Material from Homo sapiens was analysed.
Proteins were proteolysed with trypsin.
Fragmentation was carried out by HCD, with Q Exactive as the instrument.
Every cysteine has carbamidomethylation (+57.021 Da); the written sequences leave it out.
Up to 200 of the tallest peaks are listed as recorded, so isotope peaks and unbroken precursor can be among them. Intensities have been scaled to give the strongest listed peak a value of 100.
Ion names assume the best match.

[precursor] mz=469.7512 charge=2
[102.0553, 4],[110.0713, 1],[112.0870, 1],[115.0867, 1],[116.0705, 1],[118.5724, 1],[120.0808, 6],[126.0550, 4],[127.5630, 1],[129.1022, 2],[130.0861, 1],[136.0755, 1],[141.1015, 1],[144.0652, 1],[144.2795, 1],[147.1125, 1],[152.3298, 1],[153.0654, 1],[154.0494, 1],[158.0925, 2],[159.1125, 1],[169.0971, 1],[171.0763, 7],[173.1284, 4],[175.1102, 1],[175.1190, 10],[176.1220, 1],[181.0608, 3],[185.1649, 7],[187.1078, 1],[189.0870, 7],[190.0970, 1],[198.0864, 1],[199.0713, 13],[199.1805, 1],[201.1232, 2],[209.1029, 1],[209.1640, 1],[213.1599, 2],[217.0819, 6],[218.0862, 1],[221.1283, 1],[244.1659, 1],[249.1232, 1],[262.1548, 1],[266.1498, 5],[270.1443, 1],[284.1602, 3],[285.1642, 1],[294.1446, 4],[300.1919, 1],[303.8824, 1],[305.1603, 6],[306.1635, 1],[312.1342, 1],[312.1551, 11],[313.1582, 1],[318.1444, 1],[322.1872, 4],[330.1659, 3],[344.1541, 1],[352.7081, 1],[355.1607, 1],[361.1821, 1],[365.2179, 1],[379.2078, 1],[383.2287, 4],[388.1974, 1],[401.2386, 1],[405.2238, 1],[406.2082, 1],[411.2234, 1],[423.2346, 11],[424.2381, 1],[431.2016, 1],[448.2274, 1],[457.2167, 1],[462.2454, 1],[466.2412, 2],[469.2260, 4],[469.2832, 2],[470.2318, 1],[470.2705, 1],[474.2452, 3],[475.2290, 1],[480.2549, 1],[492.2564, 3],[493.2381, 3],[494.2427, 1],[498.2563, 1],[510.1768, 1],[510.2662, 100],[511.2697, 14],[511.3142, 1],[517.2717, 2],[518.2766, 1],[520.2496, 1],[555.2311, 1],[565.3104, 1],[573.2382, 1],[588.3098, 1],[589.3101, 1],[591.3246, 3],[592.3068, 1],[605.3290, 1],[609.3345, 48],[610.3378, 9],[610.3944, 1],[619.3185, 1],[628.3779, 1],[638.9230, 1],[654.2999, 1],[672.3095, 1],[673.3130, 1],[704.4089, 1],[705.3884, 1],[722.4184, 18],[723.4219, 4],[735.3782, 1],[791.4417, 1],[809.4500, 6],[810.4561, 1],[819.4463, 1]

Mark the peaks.
y4 = 510.2662; y5 = 609.3345; y6 = 722.4184; y4 isotope = 511.2697; b2-18 = 199.0713; y3 = 423.2346; b3-18 = 312.1551; y1 = 175.1190; y5 isotope = 610.3378; int(LV-28) = 185.1649; a2 = 189.0870; F immonium = 120.0808; b2 = 217.0819; y2-17 = 305.1603; y7 = 809.4500; y2 = 322.1872; a1 = 102.0553; y6 isotope = 723.4219; int(SL-28) = 173.1284; y4-18 = 492.2564; y4-17 = 493.2381; y5-18 = 591.3246; b3 = 330.1659; int(SL) = 201.1232; y1-17 = 158.0925; int(LV) = 213.1599; y3 isotope = 424.2381; int(VS) = 187.1078; y5-17 = 592.3068; y7 isotope = 810.4561; y3-17 = 406.2082; int(TF-28) = 221.1283; int(TF) = 249.1232; int(VS-28) = 159.1125; b3-18 isotope = 313.1582; y7-18 = 791.4417; b4-18 = 411.2234; int(SLV) = 300.1919; y3-18 = 405.2238; y6-18^2 = 352.7081; R-17 immonium = 112.0870; y6-18 = 704.4089; b5-18 = 498.2563; y2-17 isotope = 306.1635; y6-17 = 705.3884; int(LVST) = 401.2386; y1 isotope = 176.1220; y4-17 isotope = 494.2427; int(VS-18) = 169.0971; b2 isotope = 218.0862

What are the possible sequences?
  ESLVSTFR, 0.99

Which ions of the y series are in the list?
y1, y2, y3, y4, y5, y6 and y7.

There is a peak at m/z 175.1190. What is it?
The signal at m/z 175.1190 corresponds to y1, namely the last residue (R), charge 1+.

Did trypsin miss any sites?
Zero missed sites.

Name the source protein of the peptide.
F-box only protein 40 (FBXO40, Q9UH90), residues 693 to 700.